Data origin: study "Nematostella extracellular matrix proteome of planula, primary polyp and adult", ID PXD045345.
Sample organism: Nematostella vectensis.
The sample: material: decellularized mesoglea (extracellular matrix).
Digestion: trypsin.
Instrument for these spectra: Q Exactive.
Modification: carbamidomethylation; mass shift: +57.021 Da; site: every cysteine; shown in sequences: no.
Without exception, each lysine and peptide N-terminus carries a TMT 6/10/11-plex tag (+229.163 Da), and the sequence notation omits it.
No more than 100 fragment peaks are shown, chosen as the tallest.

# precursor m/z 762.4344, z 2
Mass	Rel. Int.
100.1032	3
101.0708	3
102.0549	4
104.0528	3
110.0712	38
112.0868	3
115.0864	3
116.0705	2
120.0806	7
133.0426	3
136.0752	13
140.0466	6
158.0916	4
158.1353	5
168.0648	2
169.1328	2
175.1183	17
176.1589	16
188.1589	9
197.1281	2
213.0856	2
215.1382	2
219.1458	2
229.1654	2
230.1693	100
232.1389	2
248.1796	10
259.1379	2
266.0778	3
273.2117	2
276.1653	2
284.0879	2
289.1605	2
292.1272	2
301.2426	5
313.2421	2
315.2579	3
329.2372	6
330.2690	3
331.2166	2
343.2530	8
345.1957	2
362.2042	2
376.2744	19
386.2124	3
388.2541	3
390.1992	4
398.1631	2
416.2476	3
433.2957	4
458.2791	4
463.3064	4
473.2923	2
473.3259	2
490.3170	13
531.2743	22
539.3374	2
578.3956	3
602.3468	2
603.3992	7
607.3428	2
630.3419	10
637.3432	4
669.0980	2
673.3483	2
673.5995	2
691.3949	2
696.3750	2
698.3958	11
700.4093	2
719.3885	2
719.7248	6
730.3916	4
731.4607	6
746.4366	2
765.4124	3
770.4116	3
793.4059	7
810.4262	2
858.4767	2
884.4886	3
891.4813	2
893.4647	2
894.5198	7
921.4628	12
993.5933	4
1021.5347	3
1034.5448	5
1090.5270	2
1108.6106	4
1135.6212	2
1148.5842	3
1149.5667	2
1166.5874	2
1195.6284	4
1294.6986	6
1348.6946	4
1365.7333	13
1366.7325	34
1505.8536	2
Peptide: WDVYQINK [confident, 99%]
Mods: only the fixed ones
Chemical formula: C66[13C]8H112N14[15N]2O18
Calculated mass: 1522.8550 Da
Intensity explained: 42%
Bond coverage: 7 of 7
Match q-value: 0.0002
Source protein: Metalloendopeptidase (NEMVEDRAFT_v1g110102, A7S9I8)
Location: 186-193
Residues whose order the peaks leave open: none
Annotation:
101.0708,imm(Q)
136.0752,imm(Y)
230.1693,whole tag
376.2744,y1
388.2541,a1
416.2476,b1
473.2923,y2-NH3
490.3170,y2
531.2743,b2
602.3468,a3
603.3992,y3
630.3419,b3
731.4607,y4
765.4124,a4
793.4059,b4
893.4647,a5
894.5198,y5
921.4628,b5
993.5933,y6
1034.5448,b6
1108.6106,y7
1148.5842,b7